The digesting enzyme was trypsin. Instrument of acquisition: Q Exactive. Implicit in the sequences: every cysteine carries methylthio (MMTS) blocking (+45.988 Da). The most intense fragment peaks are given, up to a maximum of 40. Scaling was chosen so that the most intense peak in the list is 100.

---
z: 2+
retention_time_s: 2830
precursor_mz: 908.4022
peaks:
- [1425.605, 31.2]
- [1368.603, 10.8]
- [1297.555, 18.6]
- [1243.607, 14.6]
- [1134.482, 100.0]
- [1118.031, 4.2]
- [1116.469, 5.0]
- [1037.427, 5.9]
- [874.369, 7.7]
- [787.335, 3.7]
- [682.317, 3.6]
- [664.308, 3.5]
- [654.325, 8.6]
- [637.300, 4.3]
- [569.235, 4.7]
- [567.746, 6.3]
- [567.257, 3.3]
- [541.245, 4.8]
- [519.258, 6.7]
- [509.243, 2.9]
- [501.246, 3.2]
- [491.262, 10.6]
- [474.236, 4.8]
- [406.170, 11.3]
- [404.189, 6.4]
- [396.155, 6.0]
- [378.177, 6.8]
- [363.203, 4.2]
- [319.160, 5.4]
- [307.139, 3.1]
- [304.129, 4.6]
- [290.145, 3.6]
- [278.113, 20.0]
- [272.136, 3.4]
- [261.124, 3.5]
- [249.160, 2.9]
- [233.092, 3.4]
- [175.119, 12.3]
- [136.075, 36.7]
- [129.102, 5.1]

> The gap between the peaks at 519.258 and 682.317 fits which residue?
Gap of 163.059 observed, consistent with residue mass 163.063 for tyrosine (Y).

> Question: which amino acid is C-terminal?
The residue is arginine (R).

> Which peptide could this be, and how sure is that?
GGYIGAYPYSGYYGGN[+0.9840]R
Confidence in the match: 0.99

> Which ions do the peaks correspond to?
136.075 immonium Y | 175.119 y1 | 261.124 int YP | 272.136 y2-18 | 278.113 b3 | 290.145 y2 | 404.189 y4 | 491.262 a6 | 501.246 b6-18 | 519.258 b6 | 567.257 y5 | 567.746 y10(2+) | 654.325 a7 | 664.308 b7-18 | 682.317 b7 | 787.335 y7 | 874.369 y8 | 1037.427 y9 | 1116.469 y10-18 | 1134.482 y10 | 1297.555 y11 | 1425.605 y13

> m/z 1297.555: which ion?
The identity of the m/z 1297.555 peak is y11: the last 11 residues (YPYSGYYGGNR), charge 1+.